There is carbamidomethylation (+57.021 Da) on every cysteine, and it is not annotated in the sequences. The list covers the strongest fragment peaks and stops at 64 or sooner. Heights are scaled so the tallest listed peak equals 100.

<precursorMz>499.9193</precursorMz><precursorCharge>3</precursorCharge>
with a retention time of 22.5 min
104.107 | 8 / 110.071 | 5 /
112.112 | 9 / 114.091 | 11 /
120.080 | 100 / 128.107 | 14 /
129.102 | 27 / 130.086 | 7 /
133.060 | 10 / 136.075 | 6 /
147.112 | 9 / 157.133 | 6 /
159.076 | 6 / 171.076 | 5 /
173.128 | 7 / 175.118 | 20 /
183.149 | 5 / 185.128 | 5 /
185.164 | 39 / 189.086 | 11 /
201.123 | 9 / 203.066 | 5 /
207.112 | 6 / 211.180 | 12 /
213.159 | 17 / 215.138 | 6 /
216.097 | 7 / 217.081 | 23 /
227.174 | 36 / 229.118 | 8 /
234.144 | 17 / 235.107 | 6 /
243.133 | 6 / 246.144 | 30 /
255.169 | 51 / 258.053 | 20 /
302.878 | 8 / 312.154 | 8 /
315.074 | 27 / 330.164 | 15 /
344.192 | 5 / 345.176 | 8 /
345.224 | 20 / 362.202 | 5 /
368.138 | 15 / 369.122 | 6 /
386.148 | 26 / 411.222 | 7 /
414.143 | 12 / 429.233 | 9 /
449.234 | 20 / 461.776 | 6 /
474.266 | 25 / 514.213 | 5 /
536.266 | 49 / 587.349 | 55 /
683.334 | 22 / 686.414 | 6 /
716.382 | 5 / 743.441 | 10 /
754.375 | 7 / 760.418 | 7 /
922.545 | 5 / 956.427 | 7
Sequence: VISELSDAFSSQSK 0.99
Calculated monoisotopic mass: 1496.7359 Da; Share of listed intensity explained: 39%; Residues the ladder does not order: V1-I2, S3-E4, S6-D7
Interpreted peaks:
Imm-F: 120.080
y1-H2O: 129.102
y1-NH3: 130.086
y1: 147.112
a2: 185.164
b2: 213.159
y2: 234.144
ISE-H2O internal: 312.154
ISE internal: 330.164
y3-H2O: 344.192
y3-NH3: 345.176
y3: 362.202
b4-H2O: 411.222
b4: 429.233
y4: 449.234
y5: 536.266
y6: 683.334
y7: 754.375
y9: 956.427

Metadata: Biological source: Mus musculus. Experimental condition: genotype: wild type; treatment: anti-MCCA antibody pull-down. Proteolytic enzyme: trypsin. Fragmentation by HCD; spectra measured on Q Exactive.